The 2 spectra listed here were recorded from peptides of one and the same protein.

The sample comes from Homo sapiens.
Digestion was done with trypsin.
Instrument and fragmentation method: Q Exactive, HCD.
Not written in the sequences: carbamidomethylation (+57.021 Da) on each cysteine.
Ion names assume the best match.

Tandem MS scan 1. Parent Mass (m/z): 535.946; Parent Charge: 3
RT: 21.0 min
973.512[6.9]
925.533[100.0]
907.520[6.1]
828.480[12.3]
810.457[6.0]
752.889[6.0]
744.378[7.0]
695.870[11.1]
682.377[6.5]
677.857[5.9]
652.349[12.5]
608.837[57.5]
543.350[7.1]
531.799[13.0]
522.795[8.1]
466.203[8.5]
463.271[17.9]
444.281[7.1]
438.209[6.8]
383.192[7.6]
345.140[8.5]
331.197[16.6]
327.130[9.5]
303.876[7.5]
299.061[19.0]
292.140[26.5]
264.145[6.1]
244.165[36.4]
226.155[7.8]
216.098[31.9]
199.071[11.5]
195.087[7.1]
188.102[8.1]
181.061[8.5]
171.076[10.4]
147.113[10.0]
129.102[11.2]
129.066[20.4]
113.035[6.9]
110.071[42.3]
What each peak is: {"110.071": "imm(H)", "129.102": "y1-H2O", "147.113": "y1", "188.102": "a2", "195.087": "GH internal", "199.071": "b2-NH3", "216.098": "b2", "226.155": "y2-H2O", "244.165": "y2", "292.140": "PGH internal", "331.197": "y3", "383.192": "PGEV internal", "444.281": "y4", "463.271": "y9^2", "522.795": "y10-H2O^2", "531.799": "y10^2", "543.350": "y5", "608.837": "y12^2", "652.349": "y13^2", "695.870": "y14^2", "744.378": "y15-NH3^2", "752.889": "y15^2", "828.480": "y8", "907.520": "y9-H2O", "925.533": "y9"}
Likeliest peptide: TNSSPGHPGEVVLSPK
Reliability: 99%

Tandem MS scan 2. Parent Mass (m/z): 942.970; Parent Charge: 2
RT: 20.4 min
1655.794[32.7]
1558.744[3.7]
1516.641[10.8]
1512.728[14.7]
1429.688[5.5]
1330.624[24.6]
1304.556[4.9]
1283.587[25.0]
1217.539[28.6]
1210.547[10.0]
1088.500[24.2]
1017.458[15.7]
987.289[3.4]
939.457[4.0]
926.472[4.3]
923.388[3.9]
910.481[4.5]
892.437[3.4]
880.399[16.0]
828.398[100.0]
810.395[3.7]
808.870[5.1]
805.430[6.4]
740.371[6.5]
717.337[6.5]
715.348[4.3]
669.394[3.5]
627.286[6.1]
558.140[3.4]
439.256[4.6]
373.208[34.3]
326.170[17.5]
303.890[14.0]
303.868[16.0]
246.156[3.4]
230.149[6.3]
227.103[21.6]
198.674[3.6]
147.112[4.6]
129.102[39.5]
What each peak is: {"129.102": "y1-H2O", "147.112": "y1", "227.103": "PE internal", "230.149": "b2", "326.170": "PEV internal", "373.208": "y3", "439.256": "PEVL internal", "715.348": "y13^2", "717.337": "y7", "828.398": "y15^2", "880.399": "y8", "892.437": "y16^2", "1017.458": "y9", "1088.500": "y10", "1217.539": "y11", "1330.624": "y12", "1429.688": "y13", "1512.728": "b14", "1558.744": "y14", "1655.794": "y15"}
Likeliest peptide: TKPEVLEAHYGSAEPEK
Reliability: 99%

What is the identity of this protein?
Filamin-A-interacting protein 1 (FILIP1, Q7Z7B0).

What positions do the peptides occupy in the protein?
TKPEVLEAHYGSAEPEK (106-122), TNSSPGHPGEVVLSPK (890-905).

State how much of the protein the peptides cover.
In residues: 33 of 1213, or 3%.